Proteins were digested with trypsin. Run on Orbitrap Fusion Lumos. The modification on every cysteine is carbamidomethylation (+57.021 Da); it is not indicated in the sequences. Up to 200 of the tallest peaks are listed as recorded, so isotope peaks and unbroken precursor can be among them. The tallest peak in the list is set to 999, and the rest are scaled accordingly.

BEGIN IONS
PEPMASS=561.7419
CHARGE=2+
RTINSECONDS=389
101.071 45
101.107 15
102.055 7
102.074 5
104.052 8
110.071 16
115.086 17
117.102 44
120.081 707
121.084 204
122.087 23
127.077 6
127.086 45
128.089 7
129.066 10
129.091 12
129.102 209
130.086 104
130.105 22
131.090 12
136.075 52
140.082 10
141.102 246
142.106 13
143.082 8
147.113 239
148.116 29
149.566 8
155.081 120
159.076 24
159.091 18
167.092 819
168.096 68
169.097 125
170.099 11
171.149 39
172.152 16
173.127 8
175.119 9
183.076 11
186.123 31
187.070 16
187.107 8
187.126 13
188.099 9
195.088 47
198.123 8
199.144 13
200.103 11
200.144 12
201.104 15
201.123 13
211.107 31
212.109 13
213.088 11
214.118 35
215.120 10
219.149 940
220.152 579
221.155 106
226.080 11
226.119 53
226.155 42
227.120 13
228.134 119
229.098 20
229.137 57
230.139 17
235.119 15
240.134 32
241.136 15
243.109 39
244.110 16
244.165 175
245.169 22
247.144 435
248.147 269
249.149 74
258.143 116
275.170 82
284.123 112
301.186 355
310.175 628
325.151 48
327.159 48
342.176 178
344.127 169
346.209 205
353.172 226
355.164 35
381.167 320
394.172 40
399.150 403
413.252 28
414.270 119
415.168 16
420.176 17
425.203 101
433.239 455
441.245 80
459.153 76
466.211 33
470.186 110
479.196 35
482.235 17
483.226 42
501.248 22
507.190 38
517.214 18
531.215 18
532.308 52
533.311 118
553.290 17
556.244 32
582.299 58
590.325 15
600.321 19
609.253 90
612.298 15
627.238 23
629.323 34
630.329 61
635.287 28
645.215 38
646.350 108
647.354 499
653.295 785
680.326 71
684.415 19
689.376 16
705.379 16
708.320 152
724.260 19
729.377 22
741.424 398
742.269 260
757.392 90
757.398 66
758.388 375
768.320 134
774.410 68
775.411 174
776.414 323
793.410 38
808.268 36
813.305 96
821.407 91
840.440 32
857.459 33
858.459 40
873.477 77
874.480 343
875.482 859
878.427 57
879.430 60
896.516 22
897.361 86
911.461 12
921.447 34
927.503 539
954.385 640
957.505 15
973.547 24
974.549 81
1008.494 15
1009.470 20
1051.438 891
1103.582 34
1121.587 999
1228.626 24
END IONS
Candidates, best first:
* APGEDPMDYK: confident
Chemical formula: C48H71N11O18S; Mass error: -0.6 ppm; Intensity explained: 27%; Cleavages seen: 9 of 9; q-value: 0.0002; Neutral mass: 1121.469 Da
Fragment matches: y_1 = 147.113, y_2 = 310.175, y_3 = 425.203, y_4 = 556.244, y_5 = 653.295, y_6 = 768.320, y_7 = 897.361, y_8 = 954.385, y_9 = 1051.438, b_2 = 169.097, b_3 = 226.119, b_4 = 355.164, b_5 = 470.186, b_8 = 813.305, y_1-H2O = 129.102, y_1-NH3 = 130.086, y_5-H2O = 635.287, y_9-H2O++ = 517.214, a_2 = 141.102, a_3 = 198.123, PGE internal = 284.123, DPM internal = 344.127, PGED internal = 399.150, DPMD internal = 459.153, PMDY internal = 507.190, immonium K = 101.107, immonium E = 102.055, immonium M = 104.052, immonium Y = 136.075, y_1-H2O 13C = 130.105, y_1-NH3 13C = 131.090, a_2 13C = 142.106, y_1 13C = 148.116, b_2 13C = 170.099, b_3 13C = 227.120